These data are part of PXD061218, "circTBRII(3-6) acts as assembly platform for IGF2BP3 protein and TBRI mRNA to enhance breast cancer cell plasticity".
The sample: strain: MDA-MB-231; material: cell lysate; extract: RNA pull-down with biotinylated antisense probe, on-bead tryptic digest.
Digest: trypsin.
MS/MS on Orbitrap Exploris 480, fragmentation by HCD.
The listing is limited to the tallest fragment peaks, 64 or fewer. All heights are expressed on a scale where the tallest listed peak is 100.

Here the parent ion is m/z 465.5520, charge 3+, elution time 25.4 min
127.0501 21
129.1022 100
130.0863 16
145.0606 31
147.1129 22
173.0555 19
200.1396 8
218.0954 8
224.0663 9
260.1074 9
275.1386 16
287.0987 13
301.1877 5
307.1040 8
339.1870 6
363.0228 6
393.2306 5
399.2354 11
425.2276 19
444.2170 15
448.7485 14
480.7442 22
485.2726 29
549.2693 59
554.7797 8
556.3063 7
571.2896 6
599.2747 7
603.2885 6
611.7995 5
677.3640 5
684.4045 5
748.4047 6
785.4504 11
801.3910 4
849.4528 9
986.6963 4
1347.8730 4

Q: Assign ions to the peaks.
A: 129.1022 y1-H2O, 549.2693 y5, 145.0606 a2, 485.2726 y5-CH4SO, 480.7442 y9-NH3^2, 147.1129 y1, 173.0555 b2, 425.2276 y8^2, 130.0863 y1-NH3, 275.1386 y5^2, 444.2170 prec-CH4SO^3, 287.0987 b3, 785.4504 y8-CH4SO, 849.4528 y8, 260.1074 int MQ, 554.7797 y10^2, 200.1396 int AK, 748.4047 y7, 603.2885 y11-NH3^2, 339.1870 y6^2, 677.3640 y6, 393.2306 y8-CH4SO^2, 684.4045 y7-CH4SO, 611.7995 y11^2, 301.1877 y3-CH4SO

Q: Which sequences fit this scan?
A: DGNMQTAKPSAM(ox)K - near certain

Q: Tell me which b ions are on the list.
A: b2 and b3.